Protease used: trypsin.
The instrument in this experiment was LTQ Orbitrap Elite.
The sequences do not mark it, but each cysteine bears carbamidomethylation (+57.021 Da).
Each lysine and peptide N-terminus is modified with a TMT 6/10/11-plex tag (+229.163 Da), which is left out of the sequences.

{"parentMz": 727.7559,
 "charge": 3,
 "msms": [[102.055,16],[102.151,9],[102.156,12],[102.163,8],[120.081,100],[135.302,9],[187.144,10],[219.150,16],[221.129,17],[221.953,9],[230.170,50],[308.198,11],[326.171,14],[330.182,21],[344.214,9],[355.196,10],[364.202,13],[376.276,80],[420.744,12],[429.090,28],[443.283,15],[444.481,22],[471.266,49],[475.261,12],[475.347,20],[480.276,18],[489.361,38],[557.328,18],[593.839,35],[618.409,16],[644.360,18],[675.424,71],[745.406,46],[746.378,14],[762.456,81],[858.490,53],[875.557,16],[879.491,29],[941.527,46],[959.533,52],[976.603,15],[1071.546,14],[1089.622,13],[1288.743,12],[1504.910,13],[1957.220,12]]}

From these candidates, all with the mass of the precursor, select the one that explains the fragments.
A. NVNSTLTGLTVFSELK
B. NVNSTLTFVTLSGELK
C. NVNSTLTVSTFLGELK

NVNSTLTFVTLSGELK, labeled B.

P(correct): 0.99
Identified fragments: 102.055 immonium E, 120.081 immonium F, 230.170 tag ion, 344.214 b(1), 376.276 y(1), 443.283 b(2), 489.361 y(2), 557.328 b(3), 618.409 y(3), 644.360 b(4), 675.424 y(4), 745.406 b(5), 762.456 y(5), 858.490 b(6), 875.557 y(6), 941.527 b(7)-H2O, 959.533 b(7), 976.603 y(7)